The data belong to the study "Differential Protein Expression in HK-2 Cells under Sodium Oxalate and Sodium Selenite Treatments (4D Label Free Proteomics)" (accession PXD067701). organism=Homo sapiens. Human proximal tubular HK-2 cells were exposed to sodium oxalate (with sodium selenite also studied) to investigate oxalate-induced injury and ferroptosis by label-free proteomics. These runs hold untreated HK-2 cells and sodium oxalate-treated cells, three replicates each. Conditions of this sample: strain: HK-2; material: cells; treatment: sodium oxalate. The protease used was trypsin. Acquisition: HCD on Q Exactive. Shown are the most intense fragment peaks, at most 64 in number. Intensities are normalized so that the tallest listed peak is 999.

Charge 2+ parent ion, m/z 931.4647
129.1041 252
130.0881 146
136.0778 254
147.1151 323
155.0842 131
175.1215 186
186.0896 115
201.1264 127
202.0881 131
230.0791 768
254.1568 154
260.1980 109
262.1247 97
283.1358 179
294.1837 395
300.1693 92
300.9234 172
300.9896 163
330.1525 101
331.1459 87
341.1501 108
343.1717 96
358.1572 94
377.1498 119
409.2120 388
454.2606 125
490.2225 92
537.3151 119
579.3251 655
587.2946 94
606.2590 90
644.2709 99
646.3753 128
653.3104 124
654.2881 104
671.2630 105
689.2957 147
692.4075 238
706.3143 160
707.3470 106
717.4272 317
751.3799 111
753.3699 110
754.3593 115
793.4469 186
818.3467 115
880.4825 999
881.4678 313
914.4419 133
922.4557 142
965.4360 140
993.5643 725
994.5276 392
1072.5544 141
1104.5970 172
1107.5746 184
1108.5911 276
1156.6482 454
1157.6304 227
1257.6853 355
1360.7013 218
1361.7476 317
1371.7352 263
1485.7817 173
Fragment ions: 147.1151 [y1 +K], 294.1837 [y2 +F], 409.2120 [y3 +D], 579.3251 [y5 +GI], 692.4075 [y6 +I], 793.4469 [y7 +T], 880.4825 [y8 +S], 993.5643 [y9 +I], 1156.6482 [y10 +Y], 1257.6853 [y11 +T], 1371.7352 [y12 +N], 1485.7817 [y13 +N], 230.0791 [b2 +DN], 377.1498 [b3 +F], 129.1041 [y1-H2O], 130.0881 [y1-NH3], 202.0881 [a2], 922.4557 [p-H2O^2], 201.1264 [int. IS], 136.0778 [Imm-Y]
Peptide call: DNFNNTYISTIGIDFK (prob. 99%)
Monoisotopic mass: 1860.8894 Da
Error: +13.7 ppm
Intensity explained: 52%
Cleavages seen: 13 of 15
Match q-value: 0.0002
From protein: Ras-related protein Rab-13 (RAB13, P51153)
Location: 31-46
Protein's organism: Homo sapiens
Peptide ends: one end was not made by the enzyme